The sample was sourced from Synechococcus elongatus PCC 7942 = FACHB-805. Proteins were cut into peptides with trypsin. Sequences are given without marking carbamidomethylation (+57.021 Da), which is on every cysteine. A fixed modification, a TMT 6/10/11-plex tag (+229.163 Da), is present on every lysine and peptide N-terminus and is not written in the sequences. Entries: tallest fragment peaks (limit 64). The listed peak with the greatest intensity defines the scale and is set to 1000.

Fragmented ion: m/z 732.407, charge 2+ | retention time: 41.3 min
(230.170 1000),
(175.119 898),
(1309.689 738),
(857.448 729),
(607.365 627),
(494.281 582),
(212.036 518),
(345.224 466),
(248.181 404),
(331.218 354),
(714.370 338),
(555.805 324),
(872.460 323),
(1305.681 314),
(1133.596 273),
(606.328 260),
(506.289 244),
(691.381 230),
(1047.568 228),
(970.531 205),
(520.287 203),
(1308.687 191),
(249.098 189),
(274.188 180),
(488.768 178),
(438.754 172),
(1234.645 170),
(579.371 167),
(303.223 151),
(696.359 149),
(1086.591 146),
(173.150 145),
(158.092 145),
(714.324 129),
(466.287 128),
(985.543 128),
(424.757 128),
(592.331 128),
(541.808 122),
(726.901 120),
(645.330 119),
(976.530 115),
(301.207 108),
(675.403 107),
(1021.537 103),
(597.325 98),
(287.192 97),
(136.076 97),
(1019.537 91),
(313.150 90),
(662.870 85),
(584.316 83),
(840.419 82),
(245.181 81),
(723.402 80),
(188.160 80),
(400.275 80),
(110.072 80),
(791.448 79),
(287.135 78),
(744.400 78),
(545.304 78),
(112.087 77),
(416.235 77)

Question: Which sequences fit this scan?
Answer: TYLPSQGAIER
ID confidence: almost certain

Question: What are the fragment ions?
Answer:
175.119 y1 +R
545.304 y5
857.448 y8 +PSQ
970.531 y9 +L
1133.596 y10 +Y
331.218 b1 +T
494.281 b2 +Y
607.365 b3 +L
791.448 b5 +PS
976.530 b7 +QG
1047.568 b8 +A
158.092 y1-NH3
287.135 y2-NH3
840.419 y8-NH3
303.223 a1
466.287 a2
579.371 a3
723.402 p-H2O++
313.150 int. PSQ
112.087 imm R-NH3
136.076 imm Y
230.170 whole tag
Probable co-eluting peptide: KECYATIGAVGNAEVR (3+), giving y2 274.188, y6 645.330, y7 744.400, y9 872.460, y10 985.543, y11 1086.591